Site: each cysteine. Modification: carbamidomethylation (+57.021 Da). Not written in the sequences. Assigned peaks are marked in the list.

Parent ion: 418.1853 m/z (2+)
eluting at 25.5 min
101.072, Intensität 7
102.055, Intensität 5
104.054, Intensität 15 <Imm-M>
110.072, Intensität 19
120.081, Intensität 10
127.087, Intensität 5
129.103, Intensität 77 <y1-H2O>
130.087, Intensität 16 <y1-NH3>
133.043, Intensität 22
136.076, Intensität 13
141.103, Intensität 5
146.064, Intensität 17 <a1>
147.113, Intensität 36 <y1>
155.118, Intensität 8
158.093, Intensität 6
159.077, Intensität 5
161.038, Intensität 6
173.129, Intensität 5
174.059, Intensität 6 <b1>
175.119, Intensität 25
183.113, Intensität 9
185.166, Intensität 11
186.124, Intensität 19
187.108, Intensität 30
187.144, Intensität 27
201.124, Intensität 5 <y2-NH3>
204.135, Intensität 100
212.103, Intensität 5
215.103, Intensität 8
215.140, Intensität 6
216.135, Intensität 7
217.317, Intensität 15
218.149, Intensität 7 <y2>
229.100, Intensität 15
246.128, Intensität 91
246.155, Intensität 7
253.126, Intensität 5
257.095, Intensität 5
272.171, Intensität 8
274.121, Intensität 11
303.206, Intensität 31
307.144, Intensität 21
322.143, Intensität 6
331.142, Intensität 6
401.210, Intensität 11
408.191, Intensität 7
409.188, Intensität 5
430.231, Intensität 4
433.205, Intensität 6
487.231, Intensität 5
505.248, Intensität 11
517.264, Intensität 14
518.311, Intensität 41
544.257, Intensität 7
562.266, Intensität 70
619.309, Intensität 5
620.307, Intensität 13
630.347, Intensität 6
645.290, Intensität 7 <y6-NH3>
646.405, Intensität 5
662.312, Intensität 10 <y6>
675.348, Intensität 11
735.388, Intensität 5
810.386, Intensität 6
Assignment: [+42.0106]-MNTNDAK
Certainty: high, 90%
Precursor error: +2.2 ppm
Share of listed intensity explained: 19%
Source protein: Adenylate kinase isoenzyme 5 (AK5, Q9Y6K8)
Location: 1-7
Organism: Homo sapiens
Observed mass: 834.356 Da
Looks chimeric with: CLGPTCK [z=2] - b2 274.121, y2 307.144, b3 331.142, y3 408.191, y4 505.248, y5 562.266, y6 675.348

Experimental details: Origin (species): Homo sapiens. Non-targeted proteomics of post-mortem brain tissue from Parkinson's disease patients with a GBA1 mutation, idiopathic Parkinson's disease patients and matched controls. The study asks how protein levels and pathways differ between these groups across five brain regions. Sample conditions: material: brain tissue; clinical group: idiopathic Parkinson's disease. Proteolysis: trypsin. Instrument used: Q Exactive HF. Fragmentation used: HCD.